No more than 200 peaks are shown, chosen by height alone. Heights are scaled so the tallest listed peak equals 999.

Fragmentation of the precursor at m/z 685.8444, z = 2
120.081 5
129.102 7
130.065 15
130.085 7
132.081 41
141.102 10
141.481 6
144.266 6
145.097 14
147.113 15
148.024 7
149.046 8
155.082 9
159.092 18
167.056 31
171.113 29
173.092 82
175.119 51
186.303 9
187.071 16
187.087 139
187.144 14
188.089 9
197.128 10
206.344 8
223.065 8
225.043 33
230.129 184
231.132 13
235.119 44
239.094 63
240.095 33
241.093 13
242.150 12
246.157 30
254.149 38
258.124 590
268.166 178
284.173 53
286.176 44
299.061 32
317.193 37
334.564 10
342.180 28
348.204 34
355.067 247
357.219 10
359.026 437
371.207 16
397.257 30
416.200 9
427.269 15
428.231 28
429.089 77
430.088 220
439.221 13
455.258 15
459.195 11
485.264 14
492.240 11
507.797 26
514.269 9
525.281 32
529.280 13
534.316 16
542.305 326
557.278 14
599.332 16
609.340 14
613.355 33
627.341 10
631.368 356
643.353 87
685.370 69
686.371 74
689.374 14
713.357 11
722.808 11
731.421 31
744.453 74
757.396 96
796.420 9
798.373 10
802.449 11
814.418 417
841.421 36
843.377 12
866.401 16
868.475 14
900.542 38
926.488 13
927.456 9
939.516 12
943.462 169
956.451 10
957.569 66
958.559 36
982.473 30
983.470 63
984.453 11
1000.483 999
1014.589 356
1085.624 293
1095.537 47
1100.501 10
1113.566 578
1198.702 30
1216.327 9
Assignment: AWLGEGNTPQAAR
Match confidence: very strong
Runners-up: none
PTMs: none
Precursor mass error: +0.3 ppm
Matched intensity: 48%
Backbone bonds with an ion: 10 of 12
Taxon: Trichoplusia ni
Precursor neutral mass: 1369.674 Da
Order not shown by the fragments: A1-W2, P9-Q10
Peak annotations:
mz,ion
159.092,Imm-W
171.113,int LG
175.119,y1
187.071,int GE
230.129,a2
231.132,a2 iso1
246.157,y2
258.124,b2
317.193,y3
371.207,b3
428.231,b4
525.281,y5-17
529.280,a5
542.305,y5
557.278,b5
643.353,y6
757.396,y7
814.418,y8
943.462,y9
982.473,y10-18
1000.483,y10
1113.566,y11

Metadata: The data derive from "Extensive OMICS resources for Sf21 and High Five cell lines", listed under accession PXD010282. Species listed for the study: Spodoptera frugiperda and Trichoplusia ni. Conditions of this sample: strain: High Five; material: cells; extract: tryptic peptides, high pH reversed-phase prefractionated; method: MaxQuant Andromeda peak list, HCD FTMS. The digesting enzyme was trypsin. Multiply charged fragments may be listed at their singly charged m/z, since the data were charge-deconvoluted.